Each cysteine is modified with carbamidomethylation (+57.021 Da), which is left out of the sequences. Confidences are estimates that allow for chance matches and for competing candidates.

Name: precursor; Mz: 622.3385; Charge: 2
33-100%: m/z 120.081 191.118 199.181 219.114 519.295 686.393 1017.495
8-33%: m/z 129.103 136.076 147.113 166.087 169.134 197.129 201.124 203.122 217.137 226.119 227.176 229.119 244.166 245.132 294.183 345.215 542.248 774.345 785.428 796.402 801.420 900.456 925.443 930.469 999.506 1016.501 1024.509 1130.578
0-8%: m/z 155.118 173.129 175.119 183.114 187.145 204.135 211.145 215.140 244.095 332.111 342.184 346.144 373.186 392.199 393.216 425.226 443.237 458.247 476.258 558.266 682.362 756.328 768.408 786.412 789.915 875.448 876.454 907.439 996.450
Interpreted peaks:
m/z 147.113: y1
m/z 244.166: y2
m/z 345.215: y3
m/z 476.258: y4
m/z 686.393: y6
m/z 801.420: y7
m/z 930.469: y8
m/z 1017.495: y9
m/z 1130.578: y10
m/z 227.176: b2
m/z 129.103: y1-H2O
m/z 458.247: y4-H2O
m/z 199.181: a2
m/z 173.129: internal LS-CO
m/z 183.114: internal LS-H2O
m/z 201.124: internal LS
m/z 211.145: internal PL
m/z 217.137: internal LM-CO
m/z 245.132: internal LM
m/z 332.111: internal SED
m/z 342.184: internal PLM
m/z 443.237: internal PLMT
First choice: ILSEDPLMTPK
P(correct): 99%
Also possible: nothing close
Mods: none | Observed mass: 1242.662 Da

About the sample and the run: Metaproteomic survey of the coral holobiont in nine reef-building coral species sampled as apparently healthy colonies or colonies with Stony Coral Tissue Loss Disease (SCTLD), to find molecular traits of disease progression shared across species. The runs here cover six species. Coral skeleton with tissue was lysed in 5% SDS by brushing and tip sonication, then reduced (DTT), alkylated (CAA) and trypsin-digested on micro S-traps; label-free bottom-up LC-MS/MS on an Orbitrap Fusion Lumos. Digested with trypsin. The instrument was Orbitrap Fusion Lumos.